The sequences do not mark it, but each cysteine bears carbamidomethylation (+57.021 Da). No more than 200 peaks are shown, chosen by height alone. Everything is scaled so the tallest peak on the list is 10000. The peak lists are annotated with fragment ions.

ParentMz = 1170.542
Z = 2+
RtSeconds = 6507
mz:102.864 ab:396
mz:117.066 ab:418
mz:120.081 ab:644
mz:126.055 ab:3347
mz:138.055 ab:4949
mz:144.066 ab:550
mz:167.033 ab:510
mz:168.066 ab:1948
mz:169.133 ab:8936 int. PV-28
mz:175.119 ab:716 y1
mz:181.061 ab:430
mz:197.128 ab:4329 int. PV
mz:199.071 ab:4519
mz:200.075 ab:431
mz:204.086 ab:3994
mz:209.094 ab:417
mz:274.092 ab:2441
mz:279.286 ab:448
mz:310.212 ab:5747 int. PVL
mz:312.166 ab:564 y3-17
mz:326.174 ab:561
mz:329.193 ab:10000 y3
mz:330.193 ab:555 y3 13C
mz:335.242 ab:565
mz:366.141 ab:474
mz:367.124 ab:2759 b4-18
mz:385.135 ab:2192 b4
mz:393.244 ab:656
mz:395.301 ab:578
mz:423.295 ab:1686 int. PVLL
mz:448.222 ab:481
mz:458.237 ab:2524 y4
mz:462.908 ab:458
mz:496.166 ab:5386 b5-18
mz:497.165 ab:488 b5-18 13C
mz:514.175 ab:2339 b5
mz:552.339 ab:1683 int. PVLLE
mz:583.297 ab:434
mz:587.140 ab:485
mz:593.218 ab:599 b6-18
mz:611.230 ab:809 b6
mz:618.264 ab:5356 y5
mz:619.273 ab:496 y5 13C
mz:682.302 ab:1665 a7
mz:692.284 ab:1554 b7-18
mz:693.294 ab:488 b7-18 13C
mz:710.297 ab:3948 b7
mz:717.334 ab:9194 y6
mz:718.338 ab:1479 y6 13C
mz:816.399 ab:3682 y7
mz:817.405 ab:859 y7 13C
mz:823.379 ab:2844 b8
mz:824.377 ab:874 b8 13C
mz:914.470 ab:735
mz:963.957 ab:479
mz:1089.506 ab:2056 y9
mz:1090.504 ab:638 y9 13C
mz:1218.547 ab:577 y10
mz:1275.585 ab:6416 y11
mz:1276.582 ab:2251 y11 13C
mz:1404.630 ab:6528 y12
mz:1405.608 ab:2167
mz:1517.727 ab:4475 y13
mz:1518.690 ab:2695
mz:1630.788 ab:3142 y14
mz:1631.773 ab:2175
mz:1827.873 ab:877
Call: [-17.0265]-QEGSEPVLLEGECLVVCEPGR
Match confidence: firm
Other candidates: n/a
Formula: C98H158N26O36S2
Theoretical neutral mass: 2339.0773 Da
Intensity explained: 74%
Cleavages seen: 15 of 20
Protein: Cerebellin-3 (CBLN3, Q6UW01)
Location: 33-53
Organism: Homo sapiens
Residues whose order the peaks leave open: Q1-S4, C13-L14, P19-G20

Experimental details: The sample material stems from Homo sapiens. These are HCD spectra.